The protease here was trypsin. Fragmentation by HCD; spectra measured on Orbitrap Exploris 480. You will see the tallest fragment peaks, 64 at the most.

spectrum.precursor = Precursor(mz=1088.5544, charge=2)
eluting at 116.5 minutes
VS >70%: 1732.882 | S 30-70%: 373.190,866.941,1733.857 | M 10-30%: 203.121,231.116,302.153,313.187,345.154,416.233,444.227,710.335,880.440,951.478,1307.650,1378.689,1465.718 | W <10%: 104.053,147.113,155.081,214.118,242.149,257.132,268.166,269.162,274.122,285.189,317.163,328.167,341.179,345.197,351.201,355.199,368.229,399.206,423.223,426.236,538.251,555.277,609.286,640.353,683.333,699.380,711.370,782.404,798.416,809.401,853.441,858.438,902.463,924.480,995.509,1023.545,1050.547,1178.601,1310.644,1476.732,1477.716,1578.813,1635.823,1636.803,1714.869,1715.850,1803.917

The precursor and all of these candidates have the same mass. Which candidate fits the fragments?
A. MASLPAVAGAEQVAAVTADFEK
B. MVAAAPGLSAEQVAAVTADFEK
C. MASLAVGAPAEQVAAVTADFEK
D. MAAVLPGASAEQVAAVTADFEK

B, namely MVAAAPGLSAEQVAAVTADFEK.

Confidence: 99%
Peak annotations: 104.053 is immonium M; 147.113 is y1; 155.081 is internal-PG; 203.121 is a2; 214.118 is internal-AAA; 231.116 is b2; 242.149 is internal-VAA; 268.166 is internal-PGL; 302.153 is b3; 313.187 is internal-VAAA; 345.197 is a4; 355.199 is internal-PGLS; 373.190 is b4; 416.233 is a5; 423.223 is y3; 426.236 is internal-PGLSA; 444.227 is b5; 538.251 is y4; 555.277 is internal-PGLSAE; 609.286 is y5; 710.335 is y6; 798.416 is b9; 809.401 is y7; 866.941 is y17++; 880.440 is y8; 902.463 is y18++; 951.478 is y9; 1050.547 is y10; 1178.601 is y11; 1307.650 is y12; 1378.689 is y13; 1465.718 is y14; 1578.813 is y15; 1635.823 is y16; 1714.869 is y17-H2O; 1715.850 is y17-NH3; 1732.882 is y17; 1803.917 is y18